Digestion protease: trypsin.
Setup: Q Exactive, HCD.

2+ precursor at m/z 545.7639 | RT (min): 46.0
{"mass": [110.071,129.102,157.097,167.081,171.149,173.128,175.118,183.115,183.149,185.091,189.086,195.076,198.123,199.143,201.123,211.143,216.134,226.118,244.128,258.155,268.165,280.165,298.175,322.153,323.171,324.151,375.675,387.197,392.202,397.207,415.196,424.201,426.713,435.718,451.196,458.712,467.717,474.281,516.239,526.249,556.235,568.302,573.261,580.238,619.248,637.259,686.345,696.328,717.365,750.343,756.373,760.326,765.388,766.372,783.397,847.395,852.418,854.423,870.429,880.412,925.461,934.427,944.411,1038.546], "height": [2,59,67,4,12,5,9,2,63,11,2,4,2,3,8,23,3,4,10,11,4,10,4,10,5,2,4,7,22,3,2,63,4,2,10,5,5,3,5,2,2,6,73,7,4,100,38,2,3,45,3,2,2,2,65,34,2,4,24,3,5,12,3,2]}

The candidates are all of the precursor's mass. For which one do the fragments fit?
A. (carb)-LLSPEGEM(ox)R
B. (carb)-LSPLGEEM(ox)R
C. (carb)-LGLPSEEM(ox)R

B. Count the b and y ions that match: 7 for A, 13 for B and 7 for C.

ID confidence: 90%
Annotation: 175.118 = y1 | 322.153 = y2 | 451.196 = y3 | 580.238 = y4 | 637.259 = y5 | 750.343 = y6 | 375.675 = y6(2+) | 847.395 = y7 | 424.201 = y7(2+) | 934.427 = y8 | 467.717 = y8(2+) | 157.097 = b1 | 244.128 = b2 | 258.155 = y2-64 | 387.197 = y3-64 | 516.239 = y4-64 | 573.261 = y5-64 | 619.248 = y5-18 | 686.345 = y6-64 | 783.397 = y7-64 | 392.202 = y7-64(2+) | 415.196 = y7-18(2+) | 870.429 = y8-64 | 435.718 = y8-64(2+) | 458.712 = y8-18(2+) | 226.118 = b2-18 | 323.171 = b3-18 | 129.102 = a1 | 216.134 = a2 | 167.081 = internal-SP-18 | 183.149 = internal-PL-28 | 185.091 = internal-SP | 211.143 = internal-PL | 268.165 = internal-PLG | 280.165 = internal-SPL-18 | 298.175 = internal-SPL | 397.207 = internal-PLGE | 526.249 = internal-PLGEE